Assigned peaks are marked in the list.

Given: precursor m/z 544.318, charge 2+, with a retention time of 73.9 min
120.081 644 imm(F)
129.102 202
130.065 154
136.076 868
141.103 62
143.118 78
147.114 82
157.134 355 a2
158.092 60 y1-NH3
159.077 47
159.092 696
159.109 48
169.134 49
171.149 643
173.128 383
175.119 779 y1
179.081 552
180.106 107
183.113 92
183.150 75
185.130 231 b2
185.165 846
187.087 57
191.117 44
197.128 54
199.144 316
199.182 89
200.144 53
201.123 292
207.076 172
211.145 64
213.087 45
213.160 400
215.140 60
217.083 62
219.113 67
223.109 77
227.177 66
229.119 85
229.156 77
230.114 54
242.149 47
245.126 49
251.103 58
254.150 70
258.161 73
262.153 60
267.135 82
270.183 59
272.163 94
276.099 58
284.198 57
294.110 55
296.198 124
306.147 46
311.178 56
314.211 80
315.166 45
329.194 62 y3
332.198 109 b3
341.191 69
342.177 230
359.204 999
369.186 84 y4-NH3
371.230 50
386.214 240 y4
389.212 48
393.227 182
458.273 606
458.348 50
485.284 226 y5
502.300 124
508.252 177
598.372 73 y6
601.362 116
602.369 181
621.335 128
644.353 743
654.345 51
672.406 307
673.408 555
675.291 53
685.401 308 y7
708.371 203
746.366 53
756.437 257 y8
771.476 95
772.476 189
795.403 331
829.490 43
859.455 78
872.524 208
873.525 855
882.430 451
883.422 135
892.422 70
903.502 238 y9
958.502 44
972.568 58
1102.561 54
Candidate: ALFASIVGPGR - uncertain, 50%; alternatively ALFASLVGPGR - uncertain, 50%
Observed mass: 1086.621 Da
Apparently also in the isolation window: LVTVAVLVDR, 2+, precursor 542.84. Ions: b2 at 213.160; b3 at 314.211; y3 at 389.212; y4 at 502.300; y6 at 672.406; y7 at 771.476; y8 at 872.524

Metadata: Taxonomy: Sporothrix sp. Protein digestion was performed with trypsin. Fragmentation by HCD; spectra measured on Orbitrap Exploris 480.